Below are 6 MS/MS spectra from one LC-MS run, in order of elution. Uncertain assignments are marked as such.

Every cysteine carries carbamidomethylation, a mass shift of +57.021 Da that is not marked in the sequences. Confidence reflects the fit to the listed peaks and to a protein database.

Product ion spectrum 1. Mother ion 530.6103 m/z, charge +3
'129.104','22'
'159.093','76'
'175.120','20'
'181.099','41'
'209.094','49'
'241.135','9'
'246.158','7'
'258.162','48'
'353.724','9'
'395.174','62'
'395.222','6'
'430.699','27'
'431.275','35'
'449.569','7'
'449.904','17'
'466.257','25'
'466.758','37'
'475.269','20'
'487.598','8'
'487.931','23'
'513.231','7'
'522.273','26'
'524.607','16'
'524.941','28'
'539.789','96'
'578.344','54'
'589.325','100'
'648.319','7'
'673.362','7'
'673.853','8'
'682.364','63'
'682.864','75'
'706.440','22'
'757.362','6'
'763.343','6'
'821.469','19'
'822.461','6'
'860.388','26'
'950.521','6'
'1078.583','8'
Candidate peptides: {"EPWVEQDKFGKVK": "very likely, 90%"}
Modifications: none
Monoisotopic mass: 1588.8249 Da
Assigned peaks: 706.440 = y6, 353.724 = y6(2+), 821.469 = y7, 475.269 = y8(2+), 1078.583 = y9, 539.789 = y9(2+), 589.325 = y10(2+), 682.364 = y11(2+), 487.598 = y12(3+), 466.257 = y8-H2O(2+), 466.758 = y8-NH3(2+), 673.362 = y11-H2O(2+), 673.853 = y11-NH3(2+), 209.094 = b2-H2O, 395.174 = b3-H2O, 524.607 = precursor-H2O(3+), 524.941 = precursor-NH3(3+), 159.093 = imm W, 682.864 = y11(2+) isotope

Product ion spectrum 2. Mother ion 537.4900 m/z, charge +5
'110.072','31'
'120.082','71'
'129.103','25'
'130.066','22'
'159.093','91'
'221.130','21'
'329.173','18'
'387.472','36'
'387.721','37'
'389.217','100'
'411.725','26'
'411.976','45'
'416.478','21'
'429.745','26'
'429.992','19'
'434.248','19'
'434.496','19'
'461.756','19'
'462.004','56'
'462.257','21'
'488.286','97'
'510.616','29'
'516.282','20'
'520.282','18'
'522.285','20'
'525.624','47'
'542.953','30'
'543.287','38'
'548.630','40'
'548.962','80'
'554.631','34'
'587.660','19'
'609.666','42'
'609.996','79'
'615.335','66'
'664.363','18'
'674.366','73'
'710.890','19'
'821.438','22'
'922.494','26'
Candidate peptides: {"(+42.01)-GAKPERGRFLHFHSVTFWVGNAK": "toss-up, 60%"}
Assigned peaks: 389.217 = y4, 488.286 = y5, 674.366 = y6, 821.438 = y7, 922.494 = y8, 129.103 = y1-H2O, 329.173 = y6-NH3(2+), 710.890 = b12-H2O(2+), 110.072 = imm H, 120.082 = imm F, 159.093 = imm W

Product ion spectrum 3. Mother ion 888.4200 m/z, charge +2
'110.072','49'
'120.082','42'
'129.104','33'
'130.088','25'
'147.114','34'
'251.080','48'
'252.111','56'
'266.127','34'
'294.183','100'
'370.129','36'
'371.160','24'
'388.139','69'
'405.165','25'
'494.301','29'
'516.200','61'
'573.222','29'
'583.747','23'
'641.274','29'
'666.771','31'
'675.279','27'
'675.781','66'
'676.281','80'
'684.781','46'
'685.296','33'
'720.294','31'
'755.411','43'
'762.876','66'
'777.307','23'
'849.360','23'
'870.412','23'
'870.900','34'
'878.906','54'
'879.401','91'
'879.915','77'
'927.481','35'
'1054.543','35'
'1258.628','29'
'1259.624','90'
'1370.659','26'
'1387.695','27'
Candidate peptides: {"HNHQGFGAGN(+0.98)FNSLFK": "toss-up, 60%", "HNHQ(+0.98)GFGAGNFNSLFK": "long shot, 35%", "HNHQGFGAGNFN(+0.98)SLFK": "long shot, 5%"}
The doubt is over which residue is modified.
Assigned peaks (first sequence): 147.114 = y1, 294.183 = y2, 494.301 = y4, 755.411 = y6, 927.481 = y8, 1259.624 = y12, 1387.695 = y13, 762.876 = y14(2+), 252.111 = b2, 849.360 = b8, 685.296 = b13(2+), 129.104 = y1-H2O, 130.088 = y1-NH3, 1370.659 = y13-NH3, 371.160 = b3-H2O, 676.281 = b13-H2O(2+), 879.401 = precursor-H2O(2+), 879.915 = precursor-NH3(2+), 266.127 = int(HQ), 110.072 = imm H, 120.082 = imm F

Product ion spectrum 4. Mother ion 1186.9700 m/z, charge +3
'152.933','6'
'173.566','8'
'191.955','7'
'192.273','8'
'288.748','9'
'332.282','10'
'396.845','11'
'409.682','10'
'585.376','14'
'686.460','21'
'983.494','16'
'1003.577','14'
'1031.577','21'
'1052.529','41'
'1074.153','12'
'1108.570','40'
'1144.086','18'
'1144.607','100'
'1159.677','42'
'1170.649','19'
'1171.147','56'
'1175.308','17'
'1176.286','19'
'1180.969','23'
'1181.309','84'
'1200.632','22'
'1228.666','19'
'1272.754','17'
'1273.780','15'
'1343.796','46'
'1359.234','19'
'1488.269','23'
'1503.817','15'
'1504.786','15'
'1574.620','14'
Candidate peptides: {"KKSQIQEYVDYNGGAGVQHIALKTEDIITAIR": "very likely, 90%"}
Modifications: none
Monoisotopic mass: 3557.8842 Da
Assigned peaks: 686.460 = y6, 1031.577 = y9, 1159.677 = y10, 1272.754 = y11, 1343.796 = y12, 1003.577 = y19(2+), 1170.649 = y22(2+), 1359.234 = y25(2+), 585.376 = b5, 983.494 = b18(2+), 1108.570 = b20(2+), 1144.086 = b21(2+), 1200.632 = b22(2+), 1180.969 = precursor-H2O(3+), 1181.309 = precursor-NH3(3+)

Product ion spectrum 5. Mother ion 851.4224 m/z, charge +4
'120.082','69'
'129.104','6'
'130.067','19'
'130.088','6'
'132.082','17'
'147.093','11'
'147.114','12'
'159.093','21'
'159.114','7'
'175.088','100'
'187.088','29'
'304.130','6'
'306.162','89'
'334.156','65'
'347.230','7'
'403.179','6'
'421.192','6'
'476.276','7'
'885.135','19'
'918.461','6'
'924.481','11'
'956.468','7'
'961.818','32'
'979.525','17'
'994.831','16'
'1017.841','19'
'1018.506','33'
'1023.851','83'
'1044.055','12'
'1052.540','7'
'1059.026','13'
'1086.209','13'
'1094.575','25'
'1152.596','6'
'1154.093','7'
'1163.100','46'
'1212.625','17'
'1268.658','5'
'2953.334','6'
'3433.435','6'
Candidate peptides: {"FWSVDDTQVHTEYSSLRSIVVANYEESIK": "very likely, 90%"}
Modifications: none
Monoisotopic mass: 3401.6416 Da
Assigned peaks: 147.114 = y1, 347.230 = y3, 476.276 = y4, 1052.540 = y9, 979.525 = y17(2+), 1044.055 = y18(2+), 1094.575 = y19(2+), 1163.100 = y20(2+), 1212.625 = y21(2+), 885.135 = y23(3+), 961.818 = y25(3+), 994.831 = y26(3+), 1023.851 = y27(3+), 334.156 = b2, 421.192 = b3, 1086.209 = b28(3+), 129.104 = y1-H2O, 130.088 = y1-NH3, 1154.093 = y20-H2O(2+), 403.179 = b3-H2O, 306.162 = a2, 120.082 = imm F, 159.093 = imm W

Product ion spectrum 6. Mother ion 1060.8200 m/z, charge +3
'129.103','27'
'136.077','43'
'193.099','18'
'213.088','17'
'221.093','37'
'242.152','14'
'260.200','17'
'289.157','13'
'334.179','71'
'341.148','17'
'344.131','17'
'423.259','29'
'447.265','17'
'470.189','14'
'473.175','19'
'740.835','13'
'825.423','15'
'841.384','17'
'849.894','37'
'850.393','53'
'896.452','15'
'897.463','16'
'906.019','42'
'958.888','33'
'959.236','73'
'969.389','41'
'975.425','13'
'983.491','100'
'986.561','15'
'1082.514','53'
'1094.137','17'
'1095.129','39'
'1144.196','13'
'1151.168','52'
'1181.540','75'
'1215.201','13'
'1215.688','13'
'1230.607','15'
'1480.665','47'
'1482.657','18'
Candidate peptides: {"CSLEMIDHIVGN(+0.98)QPDQEMVSASEWYLK": "long shot, 25%", "CSLEMIDHIVGNQPDQ(+0.98)EMVSASEWYLK": "long shot, 20%", "CSLEMIDHIVGNQ(+0.98)PDQEMVSASEWYLK": "long shot, 10%"}
The doubt is over which residue is modified.
Assigned peaks (first sequence): 260.200 = y2, 423.259 = y3, 825.423 = y6, 896.452 = y7, 983.491 = y8, 129.103 = y1-H2O, 1480.665 = b13-H2O, 740.835 = b13-H2O(2+), 975.425 = b17-H2O(2+), 341.148 = int(N(+0.98)QP), 470.189 = int(PDQE), 136.077 = imm Y, 897.463 = y7 isotope

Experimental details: Source species: Homo sapiens. Proteins were digested with trypsin. Method used for fragmentation: HCD.